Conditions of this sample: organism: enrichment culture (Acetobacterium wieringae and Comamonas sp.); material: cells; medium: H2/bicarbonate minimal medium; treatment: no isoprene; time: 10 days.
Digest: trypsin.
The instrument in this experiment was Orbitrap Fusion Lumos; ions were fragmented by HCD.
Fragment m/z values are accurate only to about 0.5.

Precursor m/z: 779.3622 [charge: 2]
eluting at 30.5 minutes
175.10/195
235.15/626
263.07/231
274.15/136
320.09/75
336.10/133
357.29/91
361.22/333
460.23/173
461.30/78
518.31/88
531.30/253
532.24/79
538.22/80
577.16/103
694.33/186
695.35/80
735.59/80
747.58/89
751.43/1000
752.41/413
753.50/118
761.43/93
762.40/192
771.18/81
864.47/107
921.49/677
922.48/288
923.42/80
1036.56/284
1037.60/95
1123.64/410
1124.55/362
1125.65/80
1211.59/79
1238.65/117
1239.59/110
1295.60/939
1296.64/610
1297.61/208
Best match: VYGDSN[Deamidated]GIGYAVGER
Confidence in the match: firm
Lower-ranked matches: none found
Precursor error: -0.5 ppm | Backbone bonds with an ion: 11 of 14 | Stretches of unproven order: V1-Y2, G9-Y10, G13-E14
Ions assigned: 175.10 is y1, 235.15 is a2, 263.07 is b2, 320.09 is b3, 361.22 is y3, 460.23 is y4, 531.30 is y5, 532.24 is y5 iso1, 694.33 is y6 or b7, 751.43 is y7, 752.41 is y7 iso1, 771.18 is p-NH3^2, 864.47 is y8, 921.49 is y9, 922.48 is y9 iso1, 1036.56 is y10, 1037.60 is y10 iso1, 1123.64 is y11, 1124.55 is y11 iso1, 1238.65 is y12, 1239.59 is y12 iso1, 1295.60 is y13, 1296.64 is y13 iso1